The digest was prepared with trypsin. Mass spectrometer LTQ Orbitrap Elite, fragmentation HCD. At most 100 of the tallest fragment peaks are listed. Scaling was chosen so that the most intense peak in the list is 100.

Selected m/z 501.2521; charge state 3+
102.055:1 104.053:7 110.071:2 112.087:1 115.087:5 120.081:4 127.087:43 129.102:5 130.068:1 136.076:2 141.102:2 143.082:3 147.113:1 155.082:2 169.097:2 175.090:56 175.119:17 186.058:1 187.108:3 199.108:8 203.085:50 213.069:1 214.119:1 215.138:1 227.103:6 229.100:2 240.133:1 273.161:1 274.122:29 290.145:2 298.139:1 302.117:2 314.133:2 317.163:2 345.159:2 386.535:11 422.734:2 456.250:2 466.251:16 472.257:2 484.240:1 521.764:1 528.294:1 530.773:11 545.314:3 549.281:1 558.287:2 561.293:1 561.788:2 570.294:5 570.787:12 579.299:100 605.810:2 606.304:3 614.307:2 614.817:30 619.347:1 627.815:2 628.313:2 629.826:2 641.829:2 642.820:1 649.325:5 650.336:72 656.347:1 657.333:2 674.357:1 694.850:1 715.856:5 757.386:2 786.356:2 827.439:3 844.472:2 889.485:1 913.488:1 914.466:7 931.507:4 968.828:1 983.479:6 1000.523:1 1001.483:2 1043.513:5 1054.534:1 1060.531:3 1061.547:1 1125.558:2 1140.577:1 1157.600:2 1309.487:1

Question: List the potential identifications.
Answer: AMAAPESGLEVRDR, firm

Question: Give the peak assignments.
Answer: 175.119 = y1 +R, 290.145 = y2 +D, 545.314 = y4 +VR, 273.161 = y4^2, 674.357 = y5 +E, 422.734 = y7^2 +GL, 466.251 = y8^2 +S, 1060.531 = y9 +E, 530.773 = y9^2, 1157.600 = y10 +P, 579.299 = y10^2, 614.817 = y11^2 +A, 650.336 = y12^2 +A, 715.856 = y13^2 +M, 203.085 = b2 +AM, 274.122 = b3 +A, 345.159 = b4 +A, 528.294 = y4-NH3, 656.347 = y5-H2O, 657.333 = y5-NH3, 827.439 = y7-NH3, 913.488 = y8-H2O, 914.466 = y8-NH3, 1043.513 = y9-NH3, 521.764 = y9-H2O^2, 570.294 = y10-H2O^2, 570.787 = y10-NH3^2, 605.810 = y11-H2O^2, 606.304 = y11-NH3^2, 175.090 = a2, 317.163 = a4, 115.087 = int AA-CO, 141.102 = int AP-CO, 143.082 = int AA, 169.097 = int AP, 199.108 = int PE-CO, 227.103 = int PE, 240.133 = int AAP, 298.139 = int APE, 314.133 = int PES, 484.240 = int PESGL, 102.055 = Imm-E, 104.053 = Imm-M, 112.087 = Imm-R-NH3

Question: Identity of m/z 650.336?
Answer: The ion y12^2 accounts for m/z 650.336: the last 12 residues (AAPESGLEVRDR), charge 2+.